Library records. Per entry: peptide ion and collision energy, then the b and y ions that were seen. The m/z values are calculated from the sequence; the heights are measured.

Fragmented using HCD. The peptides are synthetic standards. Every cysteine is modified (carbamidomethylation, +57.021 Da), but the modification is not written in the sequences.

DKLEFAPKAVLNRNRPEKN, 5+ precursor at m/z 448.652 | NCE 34
133.061 291 y1
243.632 15 b4++
244.129 234 b2
261.156 43 y2
305.170 5 y7+++
317.166 5 b5++
322.180 29 y5++
357.213 101 b3
367.210 6 b10+++
379.201 10 y6++
390.198 97 y3
413.902 38 y10+++
437.581 309 y11+++
457.252 12 y7++
480.279 246 y12+++
486.256 226 b4
487.251 98 y4
500.777 50 b9++
512.630 999 y13+++
514.273 27 y8++
536.309 213 y14+++
550.311 10 b10++
570.815 69 y9++
585.000 38 b15+++
585.332 222 y15+++
620.349 130 y10++
628.346 155 y16+++
633.324 139 b5
655.868 637 y11++
704.361 35 b6
719.916 330 y12++
757.395 12 y6
768.442 286 y13++
803.960 53 y14++
877.495 12 y15++

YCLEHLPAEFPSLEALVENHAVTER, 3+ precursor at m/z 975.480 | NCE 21
175.119 44 y1
304.162 19 y2
324.101 29 b2
405.209 79 y3
413.712 24 y7++
437.185 26 b3
478.233 22 y8++
504.278 36 y4
527.767 27 y9++
566.228 48 b4
575.315 54 y5
584.309 26 y10++
619.828 38 y11++
703.287 108 b5
712.374 55 y6
740.891 12 y13++
779.374 17 b13++
816.371 629 b6
826.417 80 y7
832.934 82 y15++
843.895 51 b14++
879.414 131 b15++
906.468 64 y16++
935.956 96 b16++
955.459 137 y8
985.490 74 b17++
1050.011 26 b18++
1054.528 120 y9
1055.034 999 y19++
1107.033 22 b19++
1111.576 113 y20++
1113.503 34 b9
1167.612 39 y10
1175.562 42 b20++
1180.106 72 y21++
1211.081 33 b21++
1238.649 21 y11
1244.627 24 y22++
1260.615 82 b22++
1301.169 24 y23++
1357.625 12 b11
1367.691 20 y12
1375.660 18 b24++

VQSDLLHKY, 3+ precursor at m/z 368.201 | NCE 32
182.081 431 y1
228.134 210 b2
280.663 30 y4++
310.176 999 y2
337.205 124 y5++
394.719 63 y6++
438.235 40 y7++
447.235 826 y3
560.319 335 y4
673.403 145 y5
788.430 141 y6
875.462 52 y7

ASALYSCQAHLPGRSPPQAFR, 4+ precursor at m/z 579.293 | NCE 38
159.076 262 b2
175.119 213 y1
230.114 114 b3
322.187 75 y2
343.198 21 b4
358.198 37 y6++
393.224 27 y3
409.232 10 y11+++
454.918 21 y12+++
478.597 12 y13+++
508.275 43 y9++
521.283 29 y4
556.802 999 y10++
574.627 174 y15+++
598.630 24 b17+++
603.637 291 y16+++
613.344 412 y11++
618.336 69 y5
657.992 179 y17+++
681.873 511 y12++
695.686 35 y18+++
715.389 143 y6
717.392 540 y13++
781.421 343 y14++
802.421 83 y7
861.436 316 y15++
897.441 56 b17++
904.952 556 y16++
986.484 228 y17++
1043.026 20 y18++

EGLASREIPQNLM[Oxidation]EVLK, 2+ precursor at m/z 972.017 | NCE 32
147.113 169 y1
187.071 26 b2
260.197 246 y2
300.155 32 b3
359.265 98 y3
371.193 9 b4
458.225 10 b5
477.256 9 b9++
488.308 101 y4
541.285 43 b10++
598.307 151 b11++
614.326 56 b6
635.343 43 y5
654.849 183 b12++
728.367 73 b13++
743.368 145 b7
748.427 20 y6
786.924 10 y13++
792.888 82 b14++
822.443 16 y14++
842.422 43 b15++
856.452 999 b8
862.470 20 y7
898.964 11 b16++
907.496 64 y16++
953.505 43 b9
1081.564 140 b10
1087.582 135 y9
1195.607 154 b11
1200.666 14 y10
1308.691 147 b12
1329.708 11 y11
1455.726 30 b13
1584.769 80 b14
1683.837 40 b15
1796.921 21 b16

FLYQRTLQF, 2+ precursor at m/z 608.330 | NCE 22
166.086 155 y1
261.160 533 b2
294.145 301 y2
407.229 58 y3
424.223 92 b3
461.761 73 b7++
478.253 276 y7++
508.277 58 y4
525.790 739 b8++
534.795 65 y8++
664.378 132 y5
708.383 105 b5
792.436 259 y6
809.430 73 b6
922.515 606 b7
955.500 999 y7
1050.573 153 b8
1068.584 62 y8

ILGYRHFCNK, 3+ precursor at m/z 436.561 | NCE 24
147.113 12 y1
227.175 51 b2
261.156 15 y2
370.714 2 b6++
421.186 19 y3
431.211 9 y6++
512.743 19 y7++
541.253 999 y8++
568.255 19 y4
581.285 7 b9++
597.795 735 y9++
705.314 9 y5

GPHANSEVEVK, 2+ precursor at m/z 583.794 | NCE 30
147.113 816 y1
155.081 189 b2
246.181 838 y2
396.685 197 b8++
474.292 130 y4
477.220 117 b5
506.757 244 y9++
693.295 262 b7
792.363 295 b8
804.410 145 y7
921.406 999 b9
1020.474 378 b10

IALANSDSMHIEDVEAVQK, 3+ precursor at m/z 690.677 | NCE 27
147.113 88 y1
185.128 636 b2
275.171 125 y2
298.213 16 b3
369.250 98 b4
374.240 46 y3
574.320 41 y5
584.304 18 y10++
641.808 22 b12++
673.388 72 y6
788.415 48 y7
851.391 940 y15++
917.457 66 y8
943.452 999 y17++
1030.542 22 y9